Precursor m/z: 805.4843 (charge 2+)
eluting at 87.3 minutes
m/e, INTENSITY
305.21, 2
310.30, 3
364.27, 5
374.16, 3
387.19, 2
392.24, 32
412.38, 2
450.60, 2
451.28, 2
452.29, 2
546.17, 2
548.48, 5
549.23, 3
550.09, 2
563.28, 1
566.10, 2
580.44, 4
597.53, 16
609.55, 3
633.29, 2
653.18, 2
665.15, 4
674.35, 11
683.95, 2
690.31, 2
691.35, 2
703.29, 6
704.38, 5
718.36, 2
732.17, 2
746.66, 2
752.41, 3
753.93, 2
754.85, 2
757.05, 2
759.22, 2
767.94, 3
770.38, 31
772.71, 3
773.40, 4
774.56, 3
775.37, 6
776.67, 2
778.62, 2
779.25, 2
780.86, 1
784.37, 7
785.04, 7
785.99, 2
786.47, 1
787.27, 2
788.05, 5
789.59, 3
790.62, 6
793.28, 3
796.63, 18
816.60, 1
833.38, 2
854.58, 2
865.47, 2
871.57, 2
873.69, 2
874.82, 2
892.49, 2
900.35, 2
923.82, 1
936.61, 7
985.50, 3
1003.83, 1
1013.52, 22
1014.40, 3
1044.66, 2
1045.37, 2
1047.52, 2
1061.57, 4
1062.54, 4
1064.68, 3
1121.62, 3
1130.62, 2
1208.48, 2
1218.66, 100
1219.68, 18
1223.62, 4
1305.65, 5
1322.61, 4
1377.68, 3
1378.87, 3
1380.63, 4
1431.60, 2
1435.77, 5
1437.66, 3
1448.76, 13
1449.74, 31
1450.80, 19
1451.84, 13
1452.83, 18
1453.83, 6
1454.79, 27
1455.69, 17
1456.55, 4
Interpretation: [TMTpro]-SPGQEPIPIVLR - 99%
Elemental formula: C67[13C]7H125N17[15N]2O20 | Cleavages seen: 8 of 11 | Source protein: ARHGAP1 (ARHGAP1, A0A2X0SSA9) | Position in protein: 253-264 | Organism: Mus musculus | Order not fixed by the main ion series: E5-I7, P8-I9
Fragment ions:
| m/z | ion |
|---|---|
| 364.27 | a(1) |
| 392.24 | b(1) |
| 580.44 | y(5)-NH3 |
| 597.53 | y(5) |
| 674.35 | b(4) |
| 775.37 | a(5) |
| 796.63 | p-H2O^2+ |
| 936.61 | y(8) |
| 985.50 | a(7) |
| 1013.52 | b(7) |
| 1014.40 | b(7) M+1 |
| 1047.52 | y(9)-NH3 |
| 1064.68 | y(9) |
| 1121.62 | y(10) |
| 1218.66 | y(11) |
| 1219.68 | y(11) M+1 |
| 1223.62 | b(9) |
| 1305.65 | b(10)-NH3 |
| 1322.61 | b(10) |
| 1435.77 | b(11) |

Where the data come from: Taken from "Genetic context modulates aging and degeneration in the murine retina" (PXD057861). The specimen is from Mus musculus. Sample details: material: retina; mixed conditions: nine mouse strains at 4, 12 and 18 months, both sexes, plus pooled carrier channel. Digestion protease: trypsin. The spectra come from Orbitrap Eclipse, and fragmentation was by CID. MS2 resolution: low (0.5 m/z tolerance).